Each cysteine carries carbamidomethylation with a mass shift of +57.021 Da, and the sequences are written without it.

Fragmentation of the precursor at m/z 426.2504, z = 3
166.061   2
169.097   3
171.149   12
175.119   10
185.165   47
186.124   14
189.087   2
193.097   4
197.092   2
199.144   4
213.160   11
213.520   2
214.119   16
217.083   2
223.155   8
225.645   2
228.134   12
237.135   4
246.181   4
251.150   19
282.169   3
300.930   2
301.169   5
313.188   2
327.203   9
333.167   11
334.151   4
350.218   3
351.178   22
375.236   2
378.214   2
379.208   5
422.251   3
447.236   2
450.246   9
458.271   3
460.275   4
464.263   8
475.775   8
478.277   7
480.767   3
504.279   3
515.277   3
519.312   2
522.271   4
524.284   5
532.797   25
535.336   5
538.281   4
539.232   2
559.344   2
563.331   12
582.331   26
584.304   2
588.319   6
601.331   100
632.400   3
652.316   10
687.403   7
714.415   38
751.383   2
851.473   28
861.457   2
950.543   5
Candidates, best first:
1) IVNVHLPK[hydroxyisobutyryl]DR | 0.90
Modified residues: hydroxyisobutyrylation on K8 | Molecular formula: C57H97N17O16 | Calculated monoisotopic mass: 1275.7299 Da | Error: -0.4 ppm | Bond coverage: 8 of 9 | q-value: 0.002 | Neutral mass: 1275.729 Da
What each peak is:
- y1, 175.119
- a2, 185.165
- int. VN-CO, 186.124
- b2, 213.160
- int. VN, 214.119
- int. HL-CO, 223.155
- int. VH, 237.135
- int. HL, 251.150
- b5++, 282.169
- y4++, 301.169
- int. VNV, 313.188
- b3, 327.203
- int. VHL, 350.218
- int. NVH, 351.178
- int. VNVH, 450.246
- int. NVHL, 464.263
- y7++, 475.775
- y3, 504.279
- y8-NH3++, 524.284
- y8++, 532.797
- a5, 535.336
- b5, 563.331
- y9++, 582.331
- y4-NH3, 584.304
- y4, 601.331
- y5, 714.415
- y6, 851.473
- y7, 950.543

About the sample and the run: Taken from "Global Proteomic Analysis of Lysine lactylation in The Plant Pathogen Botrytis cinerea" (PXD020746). Conditions of this sample: organism: Botrytis cinerea; strain: B05.10; material: mycelium; genotype: wild type; medium: YEPD; extract: anti-lactyllysine enriched tryptic peptides. Enzyme: trypsin. The spectra come from Q Exactive HF, and fragmentation was by HCD.